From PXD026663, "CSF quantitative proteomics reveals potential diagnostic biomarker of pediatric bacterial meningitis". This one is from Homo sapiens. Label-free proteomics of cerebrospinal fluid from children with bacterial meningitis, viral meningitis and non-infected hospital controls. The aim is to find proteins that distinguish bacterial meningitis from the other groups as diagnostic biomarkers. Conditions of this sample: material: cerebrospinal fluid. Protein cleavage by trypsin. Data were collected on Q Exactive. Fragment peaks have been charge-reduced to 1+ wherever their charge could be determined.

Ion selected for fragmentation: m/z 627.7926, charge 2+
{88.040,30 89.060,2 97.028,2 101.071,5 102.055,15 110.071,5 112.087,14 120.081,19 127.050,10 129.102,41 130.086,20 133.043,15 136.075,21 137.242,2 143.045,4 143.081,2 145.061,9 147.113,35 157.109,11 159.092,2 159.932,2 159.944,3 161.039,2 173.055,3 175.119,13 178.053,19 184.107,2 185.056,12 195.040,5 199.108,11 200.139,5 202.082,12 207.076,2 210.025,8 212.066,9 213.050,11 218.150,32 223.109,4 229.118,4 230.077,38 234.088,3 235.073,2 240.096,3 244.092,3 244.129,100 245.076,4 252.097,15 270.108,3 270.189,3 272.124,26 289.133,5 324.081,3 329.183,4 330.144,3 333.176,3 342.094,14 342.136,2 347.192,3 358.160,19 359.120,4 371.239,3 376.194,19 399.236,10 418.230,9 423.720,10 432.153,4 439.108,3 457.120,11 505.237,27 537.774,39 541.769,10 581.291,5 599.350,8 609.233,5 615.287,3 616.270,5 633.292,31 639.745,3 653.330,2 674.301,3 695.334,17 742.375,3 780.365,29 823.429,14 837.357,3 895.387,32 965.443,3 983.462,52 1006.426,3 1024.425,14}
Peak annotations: y1 at 147.113, y2 at 218.150, y3 at 347.192, y4 at 418.230, y5 at 581.291, y6 at 695.334, y7 at 823.429, y8 at 983.462, y9++ at 541.769, b1 at 173.055, b2 at 272.124, b3 at 432.153, b6 at 837.357, y1-H2O at 129.102, y1-NH3 at 130.086, y2-H2O at 200.139, y3-H2O at 329.183, y8-H2O at 965.443, a1 at 145.061, a2 at 244.129, immonium D at 88.040, immonium E at 102.055, immonium C(cam) at 133.043, immonium Y at 136.075
Top hit: (+57.02)-DVC(+57.02)KNYAEAK (prob. 0.45); alternatively D(+57.02)VC(+57.02)KNYAEAK (prob. 0.45)
From protein: Albumin (ALB, P02768); Position in protein: 338-347; Species: Homo sapiens